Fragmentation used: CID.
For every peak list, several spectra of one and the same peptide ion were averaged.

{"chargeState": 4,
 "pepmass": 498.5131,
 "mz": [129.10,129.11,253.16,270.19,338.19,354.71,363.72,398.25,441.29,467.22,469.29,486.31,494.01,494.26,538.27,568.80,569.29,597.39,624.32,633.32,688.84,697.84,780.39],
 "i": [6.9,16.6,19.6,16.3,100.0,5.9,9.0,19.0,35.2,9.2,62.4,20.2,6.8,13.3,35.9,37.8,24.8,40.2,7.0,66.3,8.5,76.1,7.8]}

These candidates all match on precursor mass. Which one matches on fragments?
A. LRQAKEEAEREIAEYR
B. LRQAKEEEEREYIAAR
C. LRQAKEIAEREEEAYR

A, which is LRQAKEEAEREIAEYR. Matched b and y fragment ions: 12 for A, 8 for B and 9 for C.

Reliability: 99%
Peak annotations:
338.19  y2
697.84  y11²⁺
633.32  y10²⁺
469.29  b4
597.39  b5
568.80  y9²⁺
538.27  y4
441.29  a4
569.29  y9²⁺ isotope
253.16  b2-NH3
398.25  b3
270.19  b2
494.26  p-NH3⁴⁺
467.22  y3
363.72  b6²⁺
688.84  y11-H2O²⁺
780.39  y6
624.32  y10-H2O²⁺
494.01  p-H2O⁴⁺
354.71  b6-H2O²⁺